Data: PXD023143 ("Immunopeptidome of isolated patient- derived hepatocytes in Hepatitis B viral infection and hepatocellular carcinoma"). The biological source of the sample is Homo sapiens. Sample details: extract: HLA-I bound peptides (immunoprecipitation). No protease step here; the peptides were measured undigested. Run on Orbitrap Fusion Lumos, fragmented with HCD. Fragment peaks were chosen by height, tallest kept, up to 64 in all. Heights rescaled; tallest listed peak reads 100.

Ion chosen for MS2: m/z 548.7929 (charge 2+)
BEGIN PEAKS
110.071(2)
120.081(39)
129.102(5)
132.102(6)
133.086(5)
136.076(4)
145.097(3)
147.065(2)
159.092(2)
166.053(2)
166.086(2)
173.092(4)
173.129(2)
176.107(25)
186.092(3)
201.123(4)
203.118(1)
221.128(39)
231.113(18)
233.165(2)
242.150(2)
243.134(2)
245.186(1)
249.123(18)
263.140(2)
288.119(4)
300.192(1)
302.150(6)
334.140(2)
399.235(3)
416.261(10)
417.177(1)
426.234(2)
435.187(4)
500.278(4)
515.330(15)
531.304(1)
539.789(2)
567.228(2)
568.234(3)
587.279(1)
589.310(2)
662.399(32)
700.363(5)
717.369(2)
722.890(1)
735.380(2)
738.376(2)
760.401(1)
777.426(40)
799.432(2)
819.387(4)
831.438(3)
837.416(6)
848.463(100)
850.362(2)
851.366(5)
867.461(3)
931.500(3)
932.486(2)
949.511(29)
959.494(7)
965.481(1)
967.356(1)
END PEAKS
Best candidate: FTADFVRQL (0.99)
PTMs: none
Molecular formula: C51H77N13O14
Calculated mass: 1095.5713 Da
Mass error: -0.0 ppm
Matched intensity: 76%
Bond coverage: 7 of 8
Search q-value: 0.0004
Source protein: Serine/threonine-protein kinase SMG1 (SMG1, Q96Q15)
Protein's organism: Homo sapiens
Neutral mass: 1095.571 Da
Peak labels:
- imm F, 120.081
- y1, 132.102
- internal-TA-CO, 145.097
- internal-TA, 173.092
- a2, 221.128
- b2-H2O, 231.113
- y2-H2O, 242.150
- y2-NH3, 243.134
- b2, 249.123
- internal-TAD, 288.119
- b3-H2O, 302.150
- internal-ADF, 334.140
- y3-NH3, 399.235
- y3, 416.261
- b4-H2O, 417.177
- b4, 435.187
- y4, 515.330
- internal-FVRQ, 531.304
- p-H2O++, 539.789
- y5, 662.399
- y6-NH3, 760.401
- y6, 777.426
- y7-NH3, 831.438
- y7, 848.463
- y8-H2O, 931.500
- y8-NH3, 932.486
- y8, 949.511
- b8, 965.481